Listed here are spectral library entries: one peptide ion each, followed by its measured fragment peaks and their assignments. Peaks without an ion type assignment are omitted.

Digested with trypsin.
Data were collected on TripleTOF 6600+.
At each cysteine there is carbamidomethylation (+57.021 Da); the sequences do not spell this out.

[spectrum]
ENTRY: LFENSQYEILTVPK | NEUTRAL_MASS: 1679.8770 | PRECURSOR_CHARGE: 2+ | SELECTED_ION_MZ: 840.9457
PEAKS
1177.652 999 <y10>
244.168 749 <y2>
1403.697 500 <y12-NH3>
390.201 375 <b3>
1291.699 375 <y11>
261.161 257 <b2>
1090.610 257 <y9>
120.080 250 <immonium F>
129.104 250 <y1-H2O>
233.164 250 <a2>
444.278 250 <y4>
670.452 250 <y6>
701.336 250 <b6-H2O>
799.496 250 <y7>
865.374 250 <b7-NH3>
962.550 250 <y8>
1420.727 250 <y12>
Estimated confidence: 0.99

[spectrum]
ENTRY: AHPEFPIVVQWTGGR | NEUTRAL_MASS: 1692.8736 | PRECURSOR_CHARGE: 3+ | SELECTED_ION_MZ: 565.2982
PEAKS
576.288 999 <y5>
891.473 922 <b8>
792.400 896 <b7>
704.344 721 <y6>
803.417 575 <y7>
582.266 529 <b5>
990.542 254 <b9>
390.208 211 <y4>
687.311 169 <y6-NH3>
289.159 169 <y3>
902.488 128 <y8>
209.107 127 <b2>
343.673 127 <y6-H2O++>
679.319 106 <b6>
374.173 95 <internal PEF>
764.413 84 <a7>
786.383 84 <y7-NH3>
863.477 84 <a8>
1118.605 84 <b10>
683.379 65 <internal PEFPIV>
120.081 63 <immonium F>
159.091 63 <immonium W>
Estimated confidence: 0.99